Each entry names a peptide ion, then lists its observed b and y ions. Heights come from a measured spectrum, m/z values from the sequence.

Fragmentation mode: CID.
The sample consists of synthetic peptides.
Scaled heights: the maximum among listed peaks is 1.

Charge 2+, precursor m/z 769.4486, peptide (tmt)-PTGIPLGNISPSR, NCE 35
359.204; 0.030 y3,
428.271; 0.080 b2,
446.236; 0.040 y4,
485.292; 0.390 b3,
559.320; 0.020 y5,
598.376; 0.520 b4,
673.363; 0.020 y6,
695.429; 0.020 b5,
730.384; 0.070 y7,
808.513; 0.060 b6,
843.468; 0.020 y8,
865.534; 0.030 b7,
940.521; 1.000 y9,
979.577; 0.110 b8,
1053.605; 0.060 y10,
1092.661; 0.090 b9,
1110.627; 0.130 y11,
1179.693; 0.120 b10,
1211.674; 0.060 y12,
1363.778; 0.050 b12

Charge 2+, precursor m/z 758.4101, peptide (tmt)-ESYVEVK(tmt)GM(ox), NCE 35
647.376; 1.000 b7^2,
675.887; 0.600 b8^2,
679.401; 0.400 y4,
708.377; 0.400 b4,
837.419; 0.400 b5,
936.488; 0.200 b6

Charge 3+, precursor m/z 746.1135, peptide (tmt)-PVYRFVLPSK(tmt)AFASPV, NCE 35
215.139; 0.060 y2,
302.171; 0.045 y3,
373.208; 0.060 y4,
426.291; 0.045 b2,
446.766; 0.030 b5^2,
496.300; 0.075 b6^2,
552.842; 0.134 b7^2,
566.832; 0.045 y9^2,
589.355; 0.030 b3,
601.368; 0.030 b8^2,
644.884; 0.015 b9^2,
823.513; 0.119 b10^2,
824.493; 0.045 y13^2,
859.032; 0.164 b11^2,
892.524; 0.030 b5,
906.024; 0.090 y14^2,
932.566; 0.463 b12^2,
948.572; 0.045 y7,
955.559; 0.045 y15^2,
968.085; 0.746 b13^2,
991.593; 0.060 b6,
1011.601; 1.000 b14^2,
1035.604; 0.015 y8,
1104.677; 0.134 b7,
1132.656; 0.179 y9,
1245.740; 0.030 y10

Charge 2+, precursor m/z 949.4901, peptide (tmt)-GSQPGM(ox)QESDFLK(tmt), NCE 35
376.276; 0.286 y1,
502.282; 0.571 b3,
636.428; 1.000 y3,
838.487; 0.286 y5,
1262.552; 0.428 b10,
1396.698; 0.428 y10

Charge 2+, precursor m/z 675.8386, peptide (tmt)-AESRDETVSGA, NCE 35
234.108; 0.080 y3,
301.207; 0.190 b1,
333.177; 0.020 y4,
394.709; 1.000 b5^2,
430.250; 0.650 b2,
459.230; 0.400 b6^2,
509.754; 0.410 b7^2,
517.282; 0.080 b3,
559.288; 0.750 b8^2,
563.267; 0.070 y6,
602.804; 0.960 b9^2,
631.315; 0.940 b10^2,
788.410; 0.220 b5,
834.395; 0.050 y8,
917.453; 0.050 b6,
921.427; 0.630 y9,
1018.500; 0.070 b7,
1050.470; 0.140 y10,
1117.569; 0.140 b8,
1204.601; 0.030 b9

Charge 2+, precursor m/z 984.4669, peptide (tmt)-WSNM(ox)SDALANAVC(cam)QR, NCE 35
409.701; 0.010 y7^2,
416.250; 0.160 b1,
463.208; 0.110 y3,
503.282; 0.040 b2,
559.275; 0.020 y10^2,
562.277; 0.050 y4,
602.791; 0.020 y11^2,
617.324; 0.110 b3,
633.314; 0.100 y5,
733.330; 0.050 y13^2,
747.357; 0.140 y6,
764.360; 0.040 b4,
776.846; 0.010 y14^2,
818.394; 0.200 y7,
851.392; 0.050 b5,
931.478; 0.240 y8,
966.419; 0.950 b6,
1002.515; 1.000 y9,
1037.456; 0.080 b7,
1117.542; 0.070 y10,
1150.540; 0.130 b8,
1204.574; 0.150 y11,
1221.577; 0.060 b9,
1335.620; 0.050 b10,
1351.609; 0.030 y12,
1406.657; 0.040 b11,
1465.652; 0.040 y13,
1505.726; 0.110 b12,
1552.684; 0.100 y14,
1665.756; 0.030 b13,
1793.815; 0.060 b14

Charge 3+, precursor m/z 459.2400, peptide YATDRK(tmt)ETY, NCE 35
182.081; 0.050 y1,
235.108; 0.090 b2,
283.129; 0.040 y2,
463.269; 0.010 y5^2,
482.774; 0.010 b6^2,
520.782; 0.060 y6^2,
547.296; 0.070 b7^2,
571.306; 1.000 y7^2,
597.819; 0.210 b8^2,
607.283; 0.150 b5

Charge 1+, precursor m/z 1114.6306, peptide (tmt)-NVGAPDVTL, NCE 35
344.213; 0.100 b1,
443.282; 0.190 b2,
500.303; 0.280 b3,
544.298; 0.040 y5,
571.340; 0.720 b4,
668.393; 0.020 b5,
771.425; 0.040 y8,
783.420; 1.000 b6,
882.488; 0.510 b7,
983.536; 0.420 b8

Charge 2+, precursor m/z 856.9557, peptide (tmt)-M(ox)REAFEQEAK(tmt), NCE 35
376.276; 0.400 y1,
377.206; 0.075 b1,
447.313; 1.000 y2,
490.766; 0.025 y6^2,
533.307; 0.100 b2,
569.282; 0.050 b7^2,
576.355; 0.175 y3,
633.803; 0.100 b8^2,
662.349; 0.150 b3,
668.857; 0.125 y9^2,
669.321; 0.225 b9^2,
704.414; 0.950 y4,
733.386; 0.100 b4,
833.457; 0.175 y5,
880.455; 0.100 b5,
980.525; 0.150 y6,
1009.497; 0.625 b6,
1051.562; 0.425 y7,
1137.556; 0.125 b7,
1180.605; 0.275 y8,
1266.599; 0.525 b8,
1336.706; 0.075 y9,
1337.636; 0.300 b9

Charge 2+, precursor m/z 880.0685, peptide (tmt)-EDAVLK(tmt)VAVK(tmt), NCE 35
359.213; 0.080 b1,
376.276; 0.360 y1,
474.240; 0.450 b2,
475.344; 0.250 y2,
501.857; 0.080 y5^2,
545.277; 0.210 b3,
546.381; 0.350 y3,
557.847; 0.140 b6^2,
558.399; 0.160 y6^2,
607.381; 0.150 b7^2,
607.934; 0.030 y7^2,
643.452; 1.000 y8^2,
644.345; 0.630 b4,
645.450; 0.390 y4,
692.434; 0.220 b9^2,
700.966; 0.320 y9^2,
757.429; 0.190 b5,
1002.708; 0.250 y5,
1114.687; 0.370 b6,
1115.792; 0.420 y6,
1213.756; 0.270 b7,
1214.860; 0.200 y7,
1284.793; 0.280 b8,
1285.897; 0.460 y8,
1383.861; 0.270 b9,
1400.924; 0.100 y9

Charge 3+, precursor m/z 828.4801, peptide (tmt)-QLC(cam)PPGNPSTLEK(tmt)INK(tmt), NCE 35
358.229; 0.130 b1,
376.276; 0.060 y1,
471.313; 0.100 b2,
480.834; 0.090 y4^2,
490.319; 0.070 y2,
545.355; 0.040 y5^2,
601.897; 0.030 y6^2,
603.403; 0.140 y3,
631.344; 0.350 b3,
652.421; 0.030 y7^2,
728.396; 0.020 b4,
744.464; 0.130 y9^2,
801.485; 0.090 y10^2,
878.522; 0.130 y12^2,
882.471; 0.020 b6,
927.048; 1.000 y13^2,
941.019; 0.090 b13^2,
960.661; 0.050 y4,
996.513; 0.100 b7,
997.561; 0.140 b14^2,
1007.064; 0.170 y14^2,
1054.582; 0.040 b15^2,
1063.606; 0.160 y15^2,
1089.703; 0.040 y5,
1202.787; 0.020 y6,
1281.646; 0.020 b10,
1303.835; 0.020 y7,
1487.920; 0.040 y9,
1523.773; 0.020 b12,
1853.090; 0.010 y13

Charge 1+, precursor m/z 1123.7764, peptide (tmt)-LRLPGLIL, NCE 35
343.254; 0.060 b1,
499.355; 0.360 b2,
512.344; 0.030 y5,
612.439; 0.230 b3,
625.428; 0.030 y6,
709.492; 0.010 b4,
766.514; 0.070 b5,
781.529; 0.100 y7,
879.598; 0.290 b6,
992.682; 1.000 b7

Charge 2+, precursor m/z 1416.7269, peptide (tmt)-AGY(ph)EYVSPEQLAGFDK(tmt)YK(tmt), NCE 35
539.339; 0.050 y2,
601.258; 0.050 b3,
730.301; 0.160 b4,
877.498; 0.050 y11^2,
893.364; 0.280 b5,
896.597; 1.000 y3,
921.014; 0.030 y12^2,
970.548; 0.030 y13^2,
992.433; 0.560 b6,
1011.624; 0.190 y4,
1052.080; 0.050 y14^2,
1079.465; 0.110 b7,
1116.601; 0.030 y15^2,
1147.561; 0.060 b16^2,
1158.692; 0.100 y5,
1176.518; 0.040 b8,
1215.714; 0.500 y6,
1229.093; 0.080 b17^2,
1238.116; 0.030 y16^2,
1266.627; 0.050 y17^2,
1286.751; 0.330 y7,
1305.560; 0.200 b9,
1399.835; 0.130 y8,
1433.619; 0.090 b10,
1527.894; 0.120 y9,
1546.703; 0.160 b11,
1617.740; 0.190 b12,
1656.936; 0.050 y10,
1674.761; 0.040 b13,
1753.989; 0.690 y11,
1821.830; 0.080 b14,
1841.021; 0.610 y12,
1936.857; 0.430 b15,
1940.089; 0.120 y13

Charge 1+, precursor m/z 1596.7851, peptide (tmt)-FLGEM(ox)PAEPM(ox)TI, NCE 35
477.238; 0.010 y4,
490.323; 0.020 b2,
547.344; 0.020 b3,
676.387; 0.180 b4,
774.370; 0.040 y7,
823.422; 0.200 b5,
921.406; 0.020 y8,
991.512; 0.090 b7,
1107.470; 0.010 y10,
1120.555; 1.000 b8,
1217.607; 0.010 b9,
1220.554; 0.020 y11,
1364.643; 0.050 b10,
1465.690; 0.050 b11